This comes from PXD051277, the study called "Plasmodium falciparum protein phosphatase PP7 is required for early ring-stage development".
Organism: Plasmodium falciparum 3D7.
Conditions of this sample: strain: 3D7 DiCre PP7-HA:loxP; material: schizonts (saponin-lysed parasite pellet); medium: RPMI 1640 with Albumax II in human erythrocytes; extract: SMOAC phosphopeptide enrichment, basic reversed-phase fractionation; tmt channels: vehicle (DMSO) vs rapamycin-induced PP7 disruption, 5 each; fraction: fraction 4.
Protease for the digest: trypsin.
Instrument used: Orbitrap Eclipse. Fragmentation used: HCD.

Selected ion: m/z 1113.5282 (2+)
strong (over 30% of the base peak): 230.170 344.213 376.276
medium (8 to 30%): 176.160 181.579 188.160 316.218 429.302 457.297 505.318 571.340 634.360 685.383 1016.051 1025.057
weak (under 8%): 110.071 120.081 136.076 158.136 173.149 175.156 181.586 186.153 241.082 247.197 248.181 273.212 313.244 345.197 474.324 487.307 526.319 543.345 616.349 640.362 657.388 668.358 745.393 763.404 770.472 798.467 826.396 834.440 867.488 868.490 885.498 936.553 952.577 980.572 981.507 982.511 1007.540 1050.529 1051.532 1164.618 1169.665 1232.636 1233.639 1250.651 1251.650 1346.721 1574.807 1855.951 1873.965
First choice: (tmt)-NLNNIS(ph)IS(ph)FAEEEK(tmt) (confidence 99%)
Theoretical neutral mass: 2225.0424 Da
Matched intensity: 69%
Taxon: Plasmodium falciparum
Interpreted peaks: [(120.081, "imm(F)"), (230.170, "whole tag"), (316.218, "a(1)"), (344.213, "b(1)"), (376.276, "y(1)"), (429.302, "a(2)"), (457.297, "b(2)"), (487.307, "y(2)-H2O"), (505.318, "y(2)"), (543.345, "a(3)"), (571.340, "b(3)"), (616.349, "y(3)-H2O"), (634.360, "y(3)"), (657.388, "a(4)"), (668.358, "b(4)-NH3"), (685.383, "b(4)"), (745.393, "y(4)-H2O"), (763.404, "y(4)"), (770.472, "a(5)"), (798.467, "b(5)"), (834.440, "y(5)"), (867.488, "b(6)-H3PO4"), (980.572, "b(7)-H3PO4"), (981.507, "y(6)"), (982.511, "y(6) 13C"), (1050.529, "y(7)-H3PO4"), (1051.532, "y(7)-H3PO4 13C")]